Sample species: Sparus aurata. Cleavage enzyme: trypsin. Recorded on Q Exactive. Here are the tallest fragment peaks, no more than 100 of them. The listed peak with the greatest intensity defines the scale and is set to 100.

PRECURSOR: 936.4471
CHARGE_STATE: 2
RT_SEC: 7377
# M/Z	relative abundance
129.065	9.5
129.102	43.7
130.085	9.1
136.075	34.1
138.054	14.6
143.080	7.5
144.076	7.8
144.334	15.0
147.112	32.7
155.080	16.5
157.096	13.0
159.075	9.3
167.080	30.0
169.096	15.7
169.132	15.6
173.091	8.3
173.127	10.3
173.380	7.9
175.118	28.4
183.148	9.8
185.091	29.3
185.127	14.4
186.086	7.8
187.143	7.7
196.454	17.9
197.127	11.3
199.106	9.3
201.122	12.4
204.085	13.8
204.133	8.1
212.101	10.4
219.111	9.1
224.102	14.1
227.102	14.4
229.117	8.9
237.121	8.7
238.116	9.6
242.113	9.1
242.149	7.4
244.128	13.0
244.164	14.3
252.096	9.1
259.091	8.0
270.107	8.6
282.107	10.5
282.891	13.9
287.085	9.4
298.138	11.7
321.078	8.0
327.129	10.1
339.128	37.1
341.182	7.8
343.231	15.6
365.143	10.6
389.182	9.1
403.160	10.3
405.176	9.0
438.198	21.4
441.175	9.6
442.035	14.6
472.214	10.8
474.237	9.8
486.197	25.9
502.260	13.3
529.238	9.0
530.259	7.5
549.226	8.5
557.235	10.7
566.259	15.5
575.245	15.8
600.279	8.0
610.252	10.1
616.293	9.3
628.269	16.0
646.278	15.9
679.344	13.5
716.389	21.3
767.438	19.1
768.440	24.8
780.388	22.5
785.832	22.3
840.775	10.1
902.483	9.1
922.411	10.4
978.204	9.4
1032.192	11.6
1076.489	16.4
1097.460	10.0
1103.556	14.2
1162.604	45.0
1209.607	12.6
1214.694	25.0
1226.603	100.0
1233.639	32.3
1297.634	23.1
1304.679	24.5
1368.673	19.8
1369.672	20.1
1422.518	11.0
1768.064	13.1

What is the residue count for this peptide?
18 residues long.

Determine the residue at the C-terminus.
Lysine, i.e. K.

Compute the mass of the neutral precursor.
It is 1870.880 Da, since (m/z − 1.00728) × 2 gives that value.

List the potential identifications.
DGPSFAAPYSVTLQGM(ox)SK
Match probability: 99%

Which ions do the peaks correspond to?
1226.603 = y11; 1162.604 = y11-CH4SO; 129.102 = y1-H2O; 339.128 = b4-H2O; 136.075 = immonium Y; 147.112 = y1; 1233.639 = y12-CH4SO; 486.197 = b5-H2O; 1304.679 = y13-CH4SO; 1297.634 = y12; 780.388 = y7; 438.198 = y4; 716.389 = y7-CH4SO; 1369.672 = y13 iso1; 1368.673 = y13; 628.269 = b7-H2O; 646.278 = b7; 575.245 = b6; 566.259 = y5; 679.344 = y6; 502.260 = y5-CH4SO; 557.235 = b6-H2O; 130.085 = y1-NH3; 252.096 = b3-H2O; 389.182 = internal GPSF; 902.483 = y9-CH4SO; 242.113 = a3; 270.107 = b3; 549.226 = y5-NH3

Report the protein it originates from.
Cadherin-1 (CDH1, A0A0E3DBY0), residues 641 to 658.